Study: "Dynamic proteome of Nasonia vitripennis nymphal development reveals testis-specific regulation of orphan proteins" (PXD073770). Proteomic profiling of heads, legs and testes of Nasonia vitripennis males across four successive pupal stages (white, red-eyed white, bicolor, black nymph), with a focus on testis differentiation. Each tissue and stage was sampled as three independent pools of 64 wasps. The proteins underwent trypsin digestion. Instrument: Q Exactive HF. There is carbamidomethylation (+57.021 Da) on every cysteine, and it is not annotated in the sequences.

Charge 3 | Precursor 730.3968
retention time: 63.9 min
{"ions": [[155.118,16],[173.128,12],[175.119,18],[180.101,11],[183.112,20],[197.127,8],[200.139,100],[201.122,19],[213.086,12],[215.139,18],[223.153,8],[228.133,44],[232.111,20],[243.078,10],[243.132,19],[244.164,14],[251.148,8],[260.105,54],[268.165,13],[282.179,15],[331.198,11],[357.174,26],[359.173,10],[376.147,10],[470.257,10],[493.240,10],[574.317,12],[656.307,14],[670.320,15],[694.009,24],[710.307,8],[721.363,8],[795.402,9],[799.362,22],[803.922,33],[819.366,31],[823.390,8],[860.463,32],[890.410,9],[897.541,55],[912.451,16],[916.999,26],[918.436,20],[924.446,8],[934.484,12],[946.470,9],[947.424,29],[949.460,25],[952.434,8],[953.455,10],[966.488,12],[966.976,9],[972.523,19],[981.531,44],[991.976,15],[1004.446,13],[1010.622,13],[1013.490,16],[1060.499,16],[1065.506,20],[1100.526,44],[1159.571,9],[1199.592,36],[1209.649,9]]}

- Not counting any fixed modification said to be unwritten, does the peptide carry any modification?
  None to report.

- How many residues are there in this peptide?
  Residue count: 19.

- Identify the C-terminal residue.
  That is lysine (K).

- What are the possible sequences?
  NIELLTEDNHLPIIKDSPK
Certainty: firm, 99%

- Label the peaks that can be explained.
  y_2 at 244.16; y_3 at 331.20; y_5 at 574.32; y_8 at 897.54; y_9 at 1010.62; y_14++ at 803.92; y_15++ at 860.46; y_16++ at 917.00; y_17++ at 981.53; b_2 at 228.13; b_3 at 357.17; b_4 at 470.26; y_14-NH3++ at 795.40; y_17-H2O++ at 972.52; a_2 at 200.14
Apparently also in the isolation window: VCVSTIESGFMTK [z=2] - b_2 at 260.11; b_3 at 359.17; y_6 at 670.32; y_7 at 799.36; y_8 at 912.45; y_9 at 1013.49; y_10 at 1100.53; y_11 at 1199.59